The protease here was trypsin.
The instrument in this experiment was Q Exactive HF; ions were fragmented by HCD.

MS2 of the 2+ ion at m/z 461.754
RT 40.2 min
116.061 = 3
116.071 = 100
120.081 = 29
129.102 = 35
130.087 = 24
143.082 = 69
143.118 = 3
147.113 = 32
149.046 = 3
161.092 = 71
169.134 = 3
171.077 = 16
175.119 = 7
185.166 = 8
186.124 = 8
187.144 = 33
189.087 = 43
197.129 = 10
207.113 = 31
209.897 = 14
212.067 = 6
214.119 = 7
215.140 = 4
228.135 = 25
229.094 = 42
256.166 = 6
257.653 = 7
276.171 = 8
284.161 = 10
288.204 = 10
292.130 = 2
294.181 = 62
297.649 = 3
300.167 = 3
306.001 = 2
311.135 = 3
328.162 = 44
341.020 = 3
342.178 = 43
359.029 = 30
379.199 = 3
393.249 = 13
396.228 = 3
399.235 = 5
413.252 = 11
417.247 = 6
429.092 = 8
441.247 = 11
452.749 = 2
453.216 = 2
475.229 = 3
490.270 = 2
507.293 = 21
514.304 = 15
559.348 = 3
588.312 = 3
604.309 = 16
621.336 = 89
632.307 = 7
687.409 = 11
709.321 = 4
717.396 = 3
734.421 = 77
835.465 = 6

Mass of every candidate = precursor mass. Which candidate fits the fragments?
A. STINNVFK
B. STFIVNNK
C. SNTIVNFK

(A)
b and y ions that find a matching peak: 8 for A, 5 for B and 4 for C.

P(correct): 99%
Identified fragments: immonium F = 120.081 | y1-H2O = 129.102 | y1-NH3 = 130.087 | y1 = 147.113 | a2 = 161.092 | b2-H2O = 171.077 | int(NV-CO) = 186.124 | int(TI-CO) = 187.144 | b2 = 189.087 | int(TI-H2O) = 197.129 | int(NV) = 214.119 | int(TI) = 215.140 | int(IN) = 228.135 | int(NN) = 229.094 | y2-H2O = 276.171 | b3-H2O = 284.161 | y2 = 294.181 | int(NNV) = 328.162 | int(INN) = 342.178 | y3 = 393.249 | int(INNV) = 441.247 | precursor-H2O 2+ = 452.749 | int(NNVF) = 475.229 | y4-NH3 = 490.270 | y4 = 507.293 | y5-NH3 = 604.309 | y5 = 621.336 | y6-NH3 = 717.396 | y6 = 734.421 | y7 = 835.465